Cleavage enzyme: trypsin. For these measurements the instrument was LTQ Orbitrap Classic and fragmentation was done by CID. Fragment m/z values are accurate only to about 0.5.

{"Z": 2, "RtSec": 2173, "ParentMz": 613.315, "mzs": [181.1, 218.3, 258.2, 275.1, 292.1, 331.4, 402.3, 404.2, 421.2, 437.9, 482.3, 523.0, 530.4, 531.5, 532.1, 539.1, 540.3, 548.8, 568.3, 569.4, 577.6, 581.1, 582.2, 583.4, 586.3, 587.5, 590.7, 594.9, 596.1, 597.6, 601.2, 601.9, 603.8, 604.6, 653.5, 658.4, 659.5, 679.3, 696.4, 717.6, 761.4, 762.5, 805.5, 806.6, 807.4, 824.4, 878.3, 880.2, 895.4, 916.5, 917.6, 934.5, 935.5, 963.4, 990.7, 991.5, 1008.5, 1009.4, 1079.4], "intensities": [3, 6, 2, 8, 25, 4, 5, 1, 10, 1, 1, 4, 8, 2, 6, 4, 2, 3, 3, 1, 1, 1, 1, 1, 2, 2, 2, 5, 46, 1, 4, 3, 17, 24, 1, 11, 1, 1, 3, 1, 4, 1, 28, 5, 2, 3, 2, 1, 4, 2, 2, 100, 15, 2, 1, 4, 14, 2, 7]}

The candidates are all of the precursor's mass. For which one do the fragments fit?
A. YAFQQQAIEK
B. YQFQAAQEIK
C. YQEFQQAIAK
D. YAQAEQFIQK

The answer is C. Matched b and y ions per candidate: 3 for A, 5 for B, 16 for C and 4 for D.

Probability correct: 0.99
Fragment assignments: 218.3 = y(2) | 275.1 = b(2)-17 | 292.1 = b(2) | 331.4 = y(3) | 402.3 = y(4) | 421.2 = b(3) | 530.4 = y(5) | 531.5 = y(5) iso1 | 568.3 = b(4) | 569.4 = b(4) iso1 | 604.6 = precursor-18^2 | 658.4 = y(6) | 659.5 = y(6) iso1 | 696.4 = b(5) | 805.5 = y(7) | 806.6 = y(7) iso1 | 824.4 = b(6) | 878.3 = b(7)-17 | 895.4 = b(7) | 934.5 = y(8) | 935.5 = y(8) iso1 | 991.5 = b(8)-17 | 1008.5 = b(8) | 1009.4 = b(8) iso1 | 1079.4 = b(9)